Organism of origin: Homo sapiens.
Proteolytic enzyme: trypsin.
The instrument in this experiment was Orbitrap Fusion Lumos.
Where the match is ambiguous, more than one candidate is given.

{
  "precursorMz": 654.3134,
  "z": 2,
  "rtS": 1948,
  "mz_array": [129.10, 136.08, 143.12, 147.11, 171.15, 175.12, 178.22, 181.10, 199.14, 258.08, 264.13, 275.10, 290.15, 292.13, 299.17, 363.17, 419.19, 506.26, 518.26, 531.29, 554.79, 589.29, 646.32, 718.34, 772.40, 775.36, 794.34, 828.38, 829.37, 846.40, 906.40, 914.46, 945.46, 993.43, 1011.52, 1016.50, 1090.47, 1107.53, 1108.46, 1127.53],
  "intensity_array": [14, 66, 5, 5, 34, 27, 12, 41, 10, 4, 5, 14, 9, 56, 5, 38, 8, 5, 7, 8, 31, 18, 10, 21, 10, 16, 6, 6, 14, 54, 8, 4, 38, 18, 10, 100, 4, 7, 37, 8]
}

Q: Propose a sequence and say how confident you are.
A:
1) YQAVQEAVEDR (confidence 99%)

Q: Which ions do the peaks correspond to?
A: 136.08 = Imm-Y, 175.12 = y1, 264.13 = a2, 275.10 = b2-NH3, 290.15 = y2, 292.13 = b2, 299.17 = internal QAV, 363.17 = b3, 419.19 = y3, 518.26 = y4, 589.29 = y5, 718.34 = y6, 828.38 = y7-H2O, 829.37 = y7-NH3, 846.40 = y7, 945.46 = y8, 1016.50 = y9, 1127.53 = y10-NH3

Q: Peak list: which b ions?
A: b2 and b3.

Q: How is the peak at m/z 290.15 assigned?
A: That peak, m/z 290.15, is y2: the last 2 residues (DR), charge 1+.

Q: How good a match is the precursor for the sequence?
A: The error is -2.4 ppm relative to the theoretical m/z of 654.3149.

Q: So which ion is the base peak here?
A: That's y9 at m/z 1016.50, in other words the last 9 residues (AVQEAVEDR), charge 1+.